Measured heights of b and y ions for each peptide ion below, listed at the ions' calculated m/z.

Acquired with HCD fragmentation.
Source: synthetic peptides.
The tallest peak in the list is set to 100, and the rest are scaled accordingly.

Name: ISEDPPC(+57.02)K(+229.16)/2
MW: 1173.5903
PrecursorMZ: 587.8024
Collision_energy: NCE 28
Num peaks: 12
201.123 5 b2
330.166 1 b3
365.710 100 y4 2+
376.276 3 y1
423.223 6 y5 2+
445.193 11 b4
531.260 3 y7 2+
536.306 3 y2
542.246 3 b5
633.359 17 y3
730.412 27 y4
845.439 3 y5

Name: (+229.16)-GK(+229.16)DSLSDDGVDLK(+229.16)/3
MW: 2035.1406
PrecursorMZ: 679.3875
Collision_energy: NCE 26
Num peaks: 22
376.276 13 y1
380.242 69 b3 2+
380.742 13 y5 2+
423.758 7 b4 2+
480.300 12 b5 2+
489.360 40 y2
523.816 7 b6 2+
581.329 62 b7 2+
604.387 24 y3
638.843 100 b8 2+
639.343 45 y10 2+
667.354 15 b9 2+
716.888 32 b10 2+
759.477 4 b3
760.477 40 y5
774.401 62 b11 2+
830.943 11 b12 2+
875.504 24 y6
990.531 5 y7
1077.562 6 y8
1276.678 4 b8
1277.679 21 y10

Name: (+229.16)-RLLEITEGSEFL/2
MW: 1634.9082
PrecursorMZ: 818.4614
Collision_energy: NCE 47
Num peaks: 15
132.102 30 y1
279.170 39 y2
386.271 68 b1
478.311 35 b6 2+
499.355 18 b2
542.832 54 b7 2+
571.343 54 b8 2+
612.439 21 b3
614.859 9 b9 2+
741.482 100 b4
854.566 18 b5
955.614 9 b6
1084.656 14 b7
1141.678 9 b8
1228.710 4 b9